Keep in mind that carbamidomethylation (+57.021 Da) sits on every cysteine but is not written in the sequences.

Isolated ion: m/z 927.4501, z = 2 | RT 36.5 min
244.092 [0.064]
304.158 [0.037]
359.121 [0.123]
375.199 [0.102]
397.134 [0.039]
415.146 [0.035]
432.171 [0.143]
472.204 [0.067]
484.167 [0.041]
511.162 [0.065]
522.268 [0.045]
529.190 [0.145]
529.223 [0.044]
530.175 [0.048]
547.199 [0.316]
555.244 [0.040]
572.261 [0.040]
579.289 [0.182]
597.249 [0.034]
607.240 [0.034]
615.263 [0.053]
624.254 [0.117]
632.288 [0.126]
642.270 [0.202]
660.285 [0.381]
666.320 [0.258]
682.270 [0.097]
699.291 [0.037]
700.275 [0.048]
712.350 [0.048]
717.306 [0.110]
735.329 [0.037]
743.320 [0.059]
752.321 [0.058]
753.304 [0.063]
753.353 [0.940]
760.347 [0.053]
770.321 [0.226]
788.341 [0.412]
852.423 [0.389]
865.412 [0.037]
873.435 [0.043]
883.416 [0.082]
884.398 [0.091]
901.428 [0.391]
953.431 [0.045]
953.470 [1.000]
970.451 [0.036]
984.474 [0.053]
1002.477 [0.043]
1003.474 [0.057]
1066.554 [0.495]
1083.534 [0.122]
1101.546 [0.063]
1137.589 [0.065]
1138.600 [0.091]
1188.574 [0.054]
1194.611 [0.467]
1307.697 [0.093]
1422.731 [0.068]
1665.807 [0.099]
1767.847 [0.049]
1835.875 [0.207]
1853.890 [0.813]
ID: STNEDLGAITVSSGFAER, 0.99
Modified residues: none
Theoretical neutral mass: 1852.8803 Da
Intensity explained: 84%
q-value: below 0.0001
Protein: diguanylate cyclase (dgcB, A0A0H3CAN8)
Residues: 295-312
Taxon: Caulobacter vibrioides
Precursor neutral mass: 1852.886 Da
Stretches of unproven order: S1-T2, N3-E4, A16-R18
Assigned peaks: {"244.092": "int. NE", "359.121": "int. NED", "375.199": "y3", "415.146": "b4-NH3", "432.171": "b4", "472.204": "int. NEDL", "522.268": "y4", "529.190": "b5-H2O", "530.175": "b5-NH3", "547.199": "b5", "579.289": "y5", "632.288": "a6", "642.270": "b6-H2O", "660.285": "b6", "666.320": "y6", "699.291": "b7-H2O", "700.275": "b7-NH3", "717.306": "b7", "753.353": "y7", "760.347": "a8", "788.341": "b8", "852.423": "y8", "873.435": "a9", "883.416": "b9-H2O", "884.398": "b9-NH3", "901.428": "b9", "953.470": "y9", "1002.477": "b10", "1066.554": "y10", "1083.534": "b11-H2O", "1101.546": "b11", "1137.589": "y11", "1138.600": "y11 13C", "1188.574": "b12", "1194.611": "y12", "1307.697": "y13", "1422.731": "y14", "1665.807": "y16", "1853.890": "parent"}

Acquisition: The sample analysed here came from Caulobacter vibrioides NA1000. Conditions of this sample: strain: NA1000; material: whole cells. Digestion: trypsin. These spectra were measured on timsTOF Pro.